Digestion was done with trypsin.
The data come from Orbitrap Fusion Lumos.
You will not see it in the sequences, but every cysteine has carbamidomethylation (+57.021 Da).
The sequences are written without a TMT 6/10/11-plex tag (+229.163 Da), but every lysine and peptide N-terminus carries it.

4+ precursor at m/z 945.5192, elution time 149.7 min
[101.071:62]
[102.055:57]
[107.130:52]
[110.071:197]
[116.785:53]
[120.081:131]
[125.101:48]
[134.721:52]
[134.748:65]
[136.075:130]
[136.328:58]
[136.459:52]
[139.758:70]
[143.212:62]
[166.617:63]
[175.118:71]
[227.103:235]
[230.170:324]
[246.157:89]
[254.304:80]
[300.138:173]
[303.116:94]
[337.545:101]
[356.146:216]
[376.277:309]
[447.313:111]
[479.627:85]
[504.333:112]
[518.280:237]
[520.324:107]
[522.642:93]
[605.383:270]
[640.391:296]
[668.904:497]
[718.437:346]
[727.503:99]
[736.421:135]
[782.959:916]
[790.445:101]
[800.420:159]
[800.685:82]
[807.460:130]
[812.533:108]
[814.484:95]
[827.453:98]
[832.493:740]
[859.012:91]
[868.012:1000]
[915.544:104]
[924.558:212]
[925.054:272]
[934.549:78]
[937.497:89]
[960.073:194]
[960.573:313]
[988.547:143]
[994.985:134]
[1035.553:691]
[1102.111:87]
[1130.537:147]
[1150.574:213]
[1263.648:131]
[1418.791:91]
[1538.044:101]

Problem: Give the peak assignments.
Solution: imm Q = 101.07 | imm E = 102.06 | internal-PE = 227.10 | whole tag = 230.17 | internal-PMA = 300.14 | internal-PEE = 356.15 | y1 = 376.28 | y2 = 504.33 | y7++ = 518.28 | y3 = 605.38 | b8++ = 640.39 | b9++ = 668.90 | b10++ = 718.44 | y4 = 736.42 | b11++ = 782.96 | y5 = 807.46 | b4 = 812.53 | b12++ = 832.49 | b13-H2O++ = 859.01 | b13++ = 868.01 | b14-H2O++ = 915.54 | b14++ = 924.56 | b14++ isotope = 925.05 | b15++ = 960.07 | b15++ isotope = 960.57 | y7 = 1035.55 | y8 = 1150.57

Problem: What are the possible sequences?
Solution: KGPAPELQGVEVALAPEELELDPMAMTQK
How sure: high

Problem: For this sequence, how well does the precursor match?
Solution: The calculated m/z equals 945.5199; accordingly, the error equals -0.7 ppm.

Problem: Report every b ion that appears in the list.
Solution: b4, b8, b9, b10, b11, b12, b13, b14 and b15.